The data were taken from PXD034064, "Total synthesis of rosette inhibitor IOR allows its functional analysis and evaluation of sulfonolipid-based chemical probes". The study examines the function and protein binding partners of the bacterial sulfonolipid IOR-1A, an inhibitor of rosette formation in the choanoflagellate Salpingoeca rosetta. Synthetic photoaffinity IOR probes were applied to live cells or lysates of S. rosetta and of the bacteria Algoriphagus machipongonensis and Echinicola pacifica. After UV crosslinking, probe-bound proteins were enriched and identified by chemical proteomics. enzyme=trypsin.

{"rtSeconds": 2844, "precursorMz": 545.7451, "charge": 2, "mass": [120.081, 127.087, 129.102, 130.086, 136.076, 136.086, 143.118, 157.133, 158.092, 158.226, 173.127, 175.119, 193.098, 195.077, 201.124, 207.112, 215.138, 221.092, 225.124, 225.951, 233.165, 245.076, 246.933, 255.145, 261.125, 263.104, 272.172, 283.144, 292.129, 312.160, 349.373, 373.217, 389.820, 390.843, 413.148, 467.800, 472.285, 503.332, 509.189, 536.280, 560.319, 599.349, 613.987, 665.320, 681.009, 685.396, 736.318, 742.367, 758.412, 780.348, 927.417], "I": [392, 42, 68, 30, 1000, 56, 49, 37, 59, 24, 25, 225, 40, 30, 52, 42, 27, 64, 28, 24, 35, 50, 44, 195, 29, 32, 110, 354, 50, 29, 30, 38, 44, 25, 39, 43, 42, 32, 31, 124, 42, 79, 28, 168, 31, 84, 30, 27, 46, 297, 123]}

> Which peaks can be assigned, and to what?
175.119 y1
272.172 y2
373.217 y3
536.280 y4
665.320 y5
780.348 y6
927.417 y7
158.092 y1-NH3
255.145 y2-NH3
283.144 a2
245.076 DE internal
509.189 DEYT internal
120.081 Imm-F
136.076 Imm-Y

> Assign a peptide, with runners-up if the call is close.
YFDEYTPR 0.99

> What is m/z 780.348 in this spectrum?
The annotation at m/z 780.348 is y6, which stands for the last 6 residues (DEYTPR), charge 1+.

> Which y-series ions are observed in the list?
y1, y2, y3, y4, y5, y6 and y7.